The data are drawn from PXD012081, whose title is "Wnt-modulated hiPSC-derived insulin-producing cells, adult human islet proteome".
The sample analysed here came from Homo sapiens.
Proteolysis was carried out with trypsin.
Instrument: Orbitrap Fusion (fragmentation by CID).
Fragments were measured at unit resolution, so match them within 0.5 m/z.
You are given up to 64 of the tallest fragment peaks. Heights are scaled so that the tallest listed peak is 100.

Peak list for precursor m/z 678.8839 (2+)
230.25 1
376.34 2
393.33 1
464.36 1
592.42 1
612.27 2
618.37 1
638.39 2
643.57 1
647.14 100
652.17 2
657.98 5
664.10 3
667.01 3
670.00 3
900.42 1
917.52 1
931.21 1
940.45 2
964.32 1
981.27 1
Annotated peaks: 376.34 (y1 +K(tmt)); 393.33 (b1 +(tmt)-Y); 464.36 (b2 +A); 592.42 (b3 +Q); 670.00 (precursor-H2O 2+)
Potential peptides:
- (tmt)-YAQM(ox)LEK(tmt) | highly likely, 90%
Elemental formula: C55[13C]8H103N11[15N]2O17S
Theoretical neutral mass: 1355.7525 Da
Bond coverage: 4 of 6
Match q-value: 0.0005
Protein: tRNA-dihydrouridine(16/17) synthase [NAD(P)(+)]-like (DUS1L, Q6P1R4)
Protein positions: 160-166
Neutral mass: 1355.753 Da